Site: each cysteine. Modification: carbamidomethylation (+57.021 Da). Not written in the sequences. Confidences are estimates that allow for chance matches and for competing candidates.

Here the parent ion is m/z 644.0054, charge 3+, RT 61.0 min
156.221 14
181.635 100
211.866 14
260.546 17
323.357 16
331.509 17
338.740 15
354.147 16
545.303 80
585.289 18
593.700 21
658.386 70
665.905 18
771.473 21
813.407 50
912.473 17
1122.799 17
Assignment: DRVDVIDVSCIIGEAIR
Assignment confidence: 90%
Alternative assignments: n/a
Monoisotopic mass: 1928.9990 Da | Precursor mass error: -2.4 ppm | Share of listed intensity explained: 49% | Bonds covered: 6 of 16 | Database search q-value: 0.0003 | Order not fixed by the main ion series: D1-V5, I6-D7, S9-C10, G13-R17
Interpreted peaks: y5 at 545.303, y6 at 658.386, y7 at 771.473, b5 at 585.289, b7 at 813.407, b8 at 912.473

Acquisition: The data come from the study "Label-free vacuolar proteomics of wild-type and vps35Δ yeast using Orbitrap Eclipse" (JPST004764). Organism(s): Saccharomyces cerevisiae. Conditions of this sample: strain: BY4741; material: isolated vacuoles; genotype: vps35 deletion; time: stationary phase. Proteolysis: trypsin. Peptides were fragmented with HCD and the spectra were recorded on Orbitrap Eclipse.